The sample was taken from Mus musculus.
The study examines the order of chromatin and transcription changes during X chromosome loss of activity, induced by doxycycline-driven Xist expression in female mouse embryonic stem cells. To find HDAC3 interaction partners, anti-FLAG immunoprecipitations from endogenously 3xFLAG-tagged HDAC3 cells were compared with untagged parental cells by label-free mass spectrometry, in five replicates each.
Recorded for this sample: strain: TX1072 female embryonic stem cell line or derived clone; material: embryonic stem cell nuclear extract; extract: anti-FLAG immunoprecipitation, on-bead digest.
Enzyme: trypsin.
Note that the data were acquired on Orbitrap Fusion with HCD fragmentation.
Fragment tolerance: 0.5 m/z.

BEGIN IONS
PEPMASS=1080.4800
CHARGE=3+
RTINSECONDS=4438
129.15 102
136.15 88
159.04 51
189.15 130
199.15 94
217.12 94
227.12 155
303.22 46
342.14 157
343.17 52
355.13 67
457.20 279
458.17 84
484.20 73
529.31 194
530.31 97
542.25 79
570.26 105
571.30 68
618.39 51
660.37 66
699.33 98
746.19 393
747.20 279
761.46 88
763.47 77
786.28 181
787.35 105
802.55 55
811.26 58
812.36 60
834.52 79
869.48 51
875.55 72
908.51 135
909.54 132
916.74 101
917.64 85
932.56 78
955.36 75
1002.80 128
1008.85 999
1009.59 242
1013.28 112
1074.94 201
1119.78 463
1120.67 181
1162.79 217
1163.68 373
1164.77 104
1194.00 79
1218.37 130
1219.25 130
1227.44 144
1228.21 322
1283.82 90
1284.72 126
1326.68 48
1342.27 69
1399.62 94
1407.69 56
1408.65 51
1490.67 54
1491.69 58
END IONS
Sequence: unassigned
Neutral mass: 3238.418 Da